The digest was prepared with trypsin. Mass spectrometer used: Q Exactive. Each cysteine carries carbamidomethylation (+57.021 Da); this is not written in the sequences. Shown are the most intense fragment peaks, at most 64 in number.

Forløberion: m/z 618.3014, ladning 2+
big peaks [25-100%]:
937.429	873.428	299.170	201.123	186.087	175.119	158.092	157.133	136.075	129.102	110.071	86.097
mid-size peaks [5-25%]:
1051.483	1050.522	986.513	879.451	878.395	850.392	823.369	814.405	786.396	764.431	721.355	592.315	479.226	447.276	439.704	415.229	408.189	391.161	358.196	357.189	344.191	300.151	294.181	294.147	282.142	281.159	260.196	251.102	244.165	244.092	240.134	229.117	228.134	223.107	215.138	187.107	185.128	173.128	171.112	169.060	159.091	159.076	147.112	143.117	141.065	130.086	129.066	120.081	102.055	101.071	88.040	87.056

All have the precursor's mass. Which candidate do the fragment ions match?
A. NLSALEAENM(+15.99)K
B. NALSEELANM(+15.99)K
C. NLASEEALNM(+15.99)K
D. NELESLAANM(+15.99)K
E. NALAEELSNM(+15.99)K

Which one? B, NALSEELANM(+15.99)K.

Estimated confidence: 99%
Ion assignments: 86.097 (immonium L/I); 158.092 (a2+); 186.087 (b2+); 129.102 (y1-H2O+); 299.170 (b3+); 937.429 (y8+); 873.428 (y8-CH4SO+); 147.112 (y1+); 479.226 (y4+); 408.189 (y3+); 986.513 (y9-CH4SO+); 102.055 (immonium E); 87.056 (a1+); 344.191 (y3-CH4SO+); 294.147 (y2+); 130.086 (y1-NH3+); 786.396 (y7-CH4SO+); 721.355 (y6+); 282.142 (b3-NH3+); 169.060 (b2-NH3+); 850.392 (y7+); 1050.522 (y9+); 592.315 (y5+); 281.159 (b3-H2O+); 391.161 (y3-NH3+); 415.229 (y4-CH4SO+)